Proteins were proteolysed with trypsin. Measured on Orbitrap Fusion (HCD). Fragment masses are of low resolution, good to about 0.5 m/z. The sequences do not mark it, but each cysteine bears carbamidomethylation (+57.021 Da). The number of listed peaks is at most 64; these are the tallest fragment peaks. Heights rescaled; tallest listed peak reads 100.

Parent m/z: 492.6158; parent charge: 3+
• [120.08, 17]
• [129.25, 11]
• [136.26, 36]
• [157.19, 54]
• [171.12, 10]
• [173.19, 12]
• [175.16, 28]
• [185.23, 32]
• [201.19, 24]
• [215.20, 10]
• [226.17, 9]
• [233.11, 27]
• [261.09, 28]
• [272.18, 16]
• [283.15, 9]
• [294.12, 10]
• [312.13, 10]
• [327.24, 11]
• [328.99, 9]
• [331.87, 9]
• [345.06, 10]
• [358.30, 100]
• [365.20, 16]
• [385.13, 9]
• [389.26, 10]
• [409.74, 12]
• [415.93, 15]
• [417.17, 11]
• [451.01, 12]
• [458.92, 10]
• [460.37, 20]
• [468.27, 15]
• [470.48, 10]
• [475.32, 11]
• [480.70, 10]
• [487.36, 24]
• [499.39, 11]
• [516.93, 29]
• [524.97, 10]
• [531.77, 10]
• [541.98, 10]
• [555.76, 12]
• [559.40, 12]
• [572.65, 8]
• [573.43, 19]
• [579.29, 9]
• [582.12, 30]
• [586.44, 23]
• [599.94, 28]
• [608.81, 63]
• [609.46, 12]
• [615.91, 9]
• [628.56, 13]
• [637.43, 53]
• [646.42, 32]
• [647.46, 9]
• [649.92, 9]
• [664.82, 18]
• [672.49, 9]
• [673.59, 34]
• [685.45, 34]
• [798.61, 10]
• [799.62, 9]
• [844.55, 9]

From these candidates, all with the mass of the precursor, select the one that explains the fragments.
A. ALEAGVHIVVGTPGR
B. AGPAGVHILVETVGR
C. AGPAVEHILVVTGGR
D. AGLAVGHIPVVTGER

Candidate A.

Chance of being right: 0.99
Peaks accounted for: 157.19 (a2 or y1-H2O); 637.43 (y13-H2O²⁺); 685.45 (y7); 185.23 (b2); 646.42 (y13²⁺); 582.12 (y12²⁺); 175.16 (y1); 487.36 (y5); 586.44 (y6); 468.27 (y9²⁺); 215.20 (y2-NH3); 798.61 (y8)